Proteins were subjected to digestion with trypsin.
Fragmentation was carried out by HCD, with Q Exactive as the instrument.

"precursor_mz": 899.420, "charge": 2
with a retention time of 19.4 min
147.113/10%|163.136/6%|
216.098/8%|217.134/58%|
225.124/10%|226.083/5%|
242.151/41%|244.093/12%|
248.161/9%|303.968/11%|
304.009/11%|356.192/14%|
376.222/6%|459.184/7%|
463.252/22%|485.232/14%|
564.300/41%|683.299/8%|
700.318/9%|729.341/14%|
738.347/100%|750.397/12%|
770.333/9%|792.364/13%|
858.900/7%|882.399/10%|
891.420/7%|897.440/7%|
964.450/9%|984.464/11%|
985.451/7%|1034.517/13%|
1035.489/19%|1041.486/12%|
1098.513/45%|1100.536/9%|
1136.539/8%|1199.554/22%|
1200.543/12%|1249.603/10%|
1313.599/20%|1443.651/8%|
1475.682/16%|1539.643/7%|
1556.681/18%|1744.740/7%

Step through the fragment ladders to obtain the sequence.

The neutral mass calculated from the precursor m/z 899.420 and charge 2+ is 1796.825 Da.

Reading the y ions from the C-terminus, with water plus a proton (19.018) as the start:
y1 147.113: +128.095 = K
y2 248.161: +101.048 = T
y3 376.222: +128.061 = Q
y4 463.252: +87.030 = S
y5 564.300: +101.048 = T
y? 750.397: +186.097 = a gap consistent with W, or S + V
y? 897.440: +147.043 = M(+15.99)
y? 984.464: +87.024 = S
y? 1041.486: +57.022 = G
y? 1098.513: +57.027 = G
y? 1199.554: +101.041 = T
y? 1313.599: +114.045 = N
y? 1556.681: +243.082 = a gap consistent with D + Q, or E + N, or G + W
Spacing between the final y ion and MH+: 241.15 = a gap consistent with L/I + Q

b series, N-terminal residue first, counted from a proton (1.007):
b2 242.151: +241.144 = a gap consistent with L/I + Q
b3 356.192: +114.041 = N
b4 485.232: +129.040 = E
b6 700.318: +215.086 = a gap consistent with N + T, or Q + S

What the steps support is <241.144>NENTGGSM(ox)<186.097>TSQTK; they leave the rest open.

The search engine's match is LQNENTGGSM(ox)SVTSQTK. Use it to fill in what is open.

LQ weighs 241.143, for the gap of 241.144.
SV weighs 186.100, for the gap of 186.097.
Whole peptide: calculated 1796.821 Da, measured 1796.825.

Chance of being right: 99%
Peaks accounted for:
y11: 1098.513
y5: 564.300
b2: 242.151
y12: 1199.554
y4: 463.252
y13: 1313.599
y15: 1556.681
b4: 485.232
b3: 356.192
y11-CH4SO: 1034.517
y10: 1041.486
y7: 750.397
internal NE: 244.093
y9: 984.464
y13-CH4SO: 1249.603
y1: 147.113
b2-NH3: 225.124
y15-NH3^2: 770.333
y2: 248.161
b6: 700.318
internal NT: 216.098
b6-NH3: 683.299
y15-NH3: 1539.643
internal NENT: 459.184
y8: 897.440
y3: 376.222
internal NE-H2O: 226.083